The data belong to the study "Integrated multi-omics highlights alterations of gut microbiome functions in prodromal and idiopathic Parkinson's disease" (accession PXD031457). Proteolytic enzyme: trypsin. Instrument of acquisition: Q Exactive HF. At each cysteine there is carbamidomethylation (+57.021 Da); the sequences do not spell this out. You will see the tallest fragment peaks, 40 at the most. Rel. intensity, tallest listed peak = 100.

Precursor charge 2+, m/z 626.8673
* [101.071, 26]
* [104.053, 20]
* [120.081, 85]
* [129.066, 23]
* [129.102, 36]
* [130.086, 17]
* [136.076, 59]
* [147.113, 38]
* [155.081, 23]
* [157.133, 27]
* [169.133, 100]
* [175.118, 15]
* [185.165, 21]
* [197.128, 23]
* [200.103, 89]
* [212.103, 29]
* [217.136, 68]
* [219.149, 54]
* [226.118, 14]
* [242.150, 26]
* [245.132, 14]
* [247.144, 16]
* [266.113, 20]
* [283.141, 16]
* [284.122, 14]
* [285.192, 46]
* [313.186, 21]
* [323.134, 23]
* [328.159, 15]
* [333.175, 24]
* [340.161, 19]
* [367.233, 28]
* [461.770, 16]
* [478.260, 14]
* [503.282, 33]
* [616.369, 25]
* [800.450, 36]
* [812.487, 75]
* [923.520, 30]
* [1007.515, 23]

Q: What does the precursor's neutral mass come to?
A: With 1.00728 as the proton mass, (m/z − 1.00728) × 2 = 1251.720 Da.

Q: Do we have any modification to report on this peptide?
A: Nope.

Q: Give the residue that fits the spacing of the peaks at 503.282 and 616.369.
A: The residue mass of leucine or isoleucine (L/I) is 113.084, which matches the gap of 113.087.

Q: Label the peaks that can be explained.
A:
101.071,a2
129.066,b2
129.102,y1-18
130.086,y1-17
147.113,y1
200.103,b3
242.150,internal GAI
285.192,a4
313.186,b4
333.175,y3
367.233,internal PVLG
461.770,y9-18^2
503.282,y5
616.369,y6
812.487,y8
923.520,y9-17

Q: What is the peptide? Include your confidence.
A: {"AGAIQPVLGIADK": "99%"}